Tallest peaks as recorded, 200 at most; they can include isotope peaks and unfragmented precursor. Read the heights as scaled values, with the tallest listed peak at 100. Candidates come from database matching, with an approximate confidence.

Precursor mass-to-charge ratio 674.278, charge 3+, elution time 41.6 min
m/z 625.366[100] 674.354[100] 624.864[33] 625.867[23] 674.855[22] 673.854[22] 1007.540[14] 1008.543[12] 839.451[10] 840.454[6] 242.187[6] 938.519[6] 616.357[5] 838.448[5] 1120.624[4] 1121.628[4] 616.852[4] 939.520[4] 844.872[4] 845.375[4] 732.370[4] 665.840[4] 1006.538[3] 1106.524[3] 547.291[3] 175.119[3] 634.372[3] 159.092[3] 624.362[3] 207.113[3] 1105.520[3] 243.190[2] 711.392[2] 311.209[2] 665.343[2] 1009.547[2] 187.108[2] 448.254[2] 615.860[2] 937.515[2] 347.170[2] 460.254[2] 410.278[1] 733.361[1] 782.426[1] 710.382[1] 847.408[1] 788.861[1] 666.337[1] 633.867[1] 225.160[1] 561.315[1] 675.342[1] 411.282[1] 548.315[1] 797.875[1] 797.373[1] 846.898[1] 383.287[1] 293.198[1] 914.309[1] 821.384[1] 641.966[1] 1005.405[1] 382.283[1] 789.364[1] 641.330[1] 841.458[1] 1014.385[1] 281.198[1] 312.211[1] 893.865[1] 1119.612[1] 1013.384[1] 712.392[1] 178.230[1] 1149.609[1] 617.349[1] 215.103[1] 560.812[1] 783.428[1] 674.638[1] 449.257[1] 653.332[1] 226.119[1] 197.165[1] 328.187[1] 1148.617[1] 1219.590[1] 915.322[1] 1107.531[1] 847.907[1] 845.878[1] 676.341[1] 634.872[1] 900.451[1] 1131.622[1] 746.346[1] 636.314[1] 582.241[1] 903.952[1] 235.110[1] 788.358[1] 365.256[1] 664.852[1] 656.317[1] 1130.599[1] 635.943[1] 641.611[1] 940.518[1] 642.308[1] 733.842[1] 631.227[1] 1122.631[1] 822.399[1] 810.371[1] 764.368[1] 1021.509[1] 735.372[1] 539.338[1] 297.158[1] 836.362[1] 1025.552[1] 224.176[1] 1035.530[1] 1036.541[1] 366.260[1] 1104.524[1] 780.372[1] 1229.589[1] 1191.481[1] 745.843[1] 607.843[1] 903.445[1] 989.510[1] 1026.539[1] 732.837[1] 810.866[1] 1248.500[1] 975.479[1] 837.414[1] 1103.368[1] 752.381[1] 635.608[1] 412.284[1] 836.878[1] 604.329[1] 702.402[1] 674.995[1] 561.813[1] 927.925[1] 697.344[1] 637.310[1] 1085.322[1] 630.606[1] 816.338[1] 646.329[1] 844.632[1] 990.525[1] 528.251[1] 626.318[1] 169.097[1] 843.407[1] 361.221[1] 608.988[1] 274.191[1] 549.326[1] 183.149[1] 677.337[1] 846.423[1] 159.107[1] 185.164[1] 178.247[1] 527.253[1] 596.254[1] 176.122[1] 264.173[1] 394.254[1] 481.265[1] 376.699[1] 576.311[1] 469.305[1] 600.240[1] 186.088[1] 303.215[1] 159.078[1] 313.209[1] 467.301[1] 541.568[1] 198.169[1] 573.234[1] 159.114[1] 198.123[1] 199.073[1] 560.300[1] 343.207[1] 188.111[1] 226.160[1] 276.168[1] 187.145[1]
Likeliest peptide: SFS(ph)EDREDGWGQSLGDR [moderate] or S(ph)FSEDREDGWGQSLGDR [very low]
From protein: Microtubule-associated serine/threonine-protein kinase 3 (Mast3, Q3U214) | Species: Mus musculus | Precursor neutral mass: 2019.812 Da
Annotated peaks for the leading candidate:
159.092,immonium W
175.119,y1+
176.122,y1+ iso1
207.113,a2+
235.110,b2+
347.170,y3+
460.254,y4+
547.291,y5+
641.611,parent-H3PO4+++
732.370,y7+
745.843,y13++
746.346,y13++ iso1
810.371,y14++
810.866,y14++ iso1
844.872,y15-H3PO4++
845.375,y15-H3PO4++ iso1
845.878,y15-H3PO4++ iso2
893.865,y15++
914.309,b7-NH3+
975.479,y9+
1005.405,b9-H3PO4+
1103.368,b9+
1191.481,b10-H3PO4+
1248.500,b11-H3PO4+

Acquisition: Origin (species): Mus musculus. The sample: strain: C57; material: sensorimotor cortex homogenate; treatment: alpha-synuclein preformed fibrils; time: 3 months post-injection; extract: phosphopeptide enrichment (PolyMAC). Digest: trypsin. Acquisition: HCD on Orbitrap Fusion Lumos.